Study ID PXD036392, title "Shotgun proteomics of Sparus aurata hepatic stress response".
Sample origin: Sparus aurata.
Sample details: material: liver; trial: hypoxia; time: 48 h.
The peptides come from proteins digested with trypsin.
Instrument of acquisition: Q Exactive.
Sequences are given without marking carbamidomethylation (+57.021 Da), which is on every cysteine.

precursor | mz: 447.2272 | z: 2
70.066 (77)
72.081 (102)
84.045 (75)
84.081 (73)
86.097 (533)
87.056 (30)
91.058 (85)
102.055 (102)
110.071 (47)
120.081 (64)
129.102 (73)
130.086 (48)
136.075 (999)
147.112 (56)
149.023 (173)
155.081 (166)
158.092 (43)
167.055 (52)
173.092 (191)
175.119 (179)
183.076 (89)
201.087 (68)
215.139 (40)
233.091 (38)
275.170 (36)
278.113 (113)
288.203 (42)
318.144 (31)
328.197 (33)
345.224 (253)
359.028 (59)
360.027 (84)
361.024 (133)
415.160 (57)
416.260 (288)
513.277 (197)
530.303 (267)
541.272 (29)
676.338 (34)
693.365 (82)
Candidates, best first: {"EAYNAGIR": "99%"}
Mods: none
Calculated monoisotopic mass: 892.4403 Da
Matched intensity: 70%
Cleavages seen: 6 of 7
Peak identities:
175.119 → y1 +R
288.203 → y2 +I
345.224 → y3 +G
416.260 → y4 +A
530.303 → y5 +N
693.365 → y6 +Y
201.087 → b2 +EA
158.092 → y1-NH3
328.197 → y3-NH3
513.277 → y5-NH3
676.338 → y6-NH3
183.076 → b2-H2O
102.055 → a1
173.092 → a2
278.113 → int YN
84.045 → imm(E-H2O)
86.097 → imm(L/I)
87.056 → imm(N)
136.075 → imm(Y)